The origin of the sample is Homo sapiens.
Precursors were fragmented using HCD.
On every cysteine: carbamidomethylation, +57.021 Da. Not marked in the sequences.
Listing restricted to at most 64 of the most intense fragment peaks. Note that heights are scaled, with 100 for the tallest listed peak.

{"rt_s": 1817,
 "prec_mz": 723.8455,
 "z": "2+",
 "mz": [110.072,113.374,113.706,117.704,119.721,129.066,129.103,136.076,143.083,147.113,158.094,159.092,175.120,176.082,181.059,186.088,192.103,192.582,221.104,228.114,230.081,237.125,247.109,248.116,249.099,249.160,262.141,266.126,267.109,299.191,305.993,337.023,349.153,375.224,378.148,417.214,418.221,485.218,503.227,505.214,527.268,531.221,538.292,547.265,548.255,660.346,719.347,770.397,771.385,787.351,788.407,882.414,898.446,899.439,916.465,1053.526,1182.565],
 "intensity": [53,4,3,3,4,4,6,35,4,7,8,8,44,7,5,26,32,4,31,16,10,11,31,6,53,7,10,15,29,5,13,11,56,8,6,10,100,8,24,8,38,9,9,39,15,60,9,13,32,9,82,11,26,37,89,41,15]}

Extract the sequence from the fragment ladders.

The precursor, m/z 723.8455 with charge state 2+, has neutral mass 1445.676 Da.

The y series goes from the C-terminus, and its starting value is water plus a proton (19.018):
y1 175.120: +156.102 = R
y3 418.221: +243.101 = a gap, perhaps D + Q, or E + N, or G + W
y4 547.265: +129.044 = E
y5 660.346: +113.081 = L/I
y6 788.407: +128.061 = Q
y7 916.465: +128.058 = Q
y8 1053.526: +137.061 = H
y9 1182.565: +129.039 = E
Difference between MH+ and the last y ion: 264.12 = a gap, perhaps T + Y

These steps get as far as {264.12}EHQQLE{243.101}R, leaving the gaps open. L = Leu or Ile.

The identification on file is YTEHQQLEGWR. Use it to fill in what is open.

The gap of 264.12 is YT, calculated 264.111.
The gap of 243.101 is GW, calculated 243.101.
The whole peptide comes to 1445.669 Da, against 1445.676 measured.

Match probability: 0.99
Fragment ions:
110.072,immonium H
136.076,immonium Y
158.094,y1-NH3
159.092,immonium W
175.120,y1
237.125,a2
247.109,b2-H2O
249.099,int EH-H2O
266.126,int HQ
267.109,int EH
418.221,y3
503.227,a4
527.268,y8(2+)
531.221,b4
547.265,y4
660.346,y5
770.397,y6-H2O
771.385,y6-NH3
788.407,y6
882.414,b7-H2O
898.446,y7-H2O
899.439,y7-NH3
916.465,y7
1053.526,y8
1182.565,y9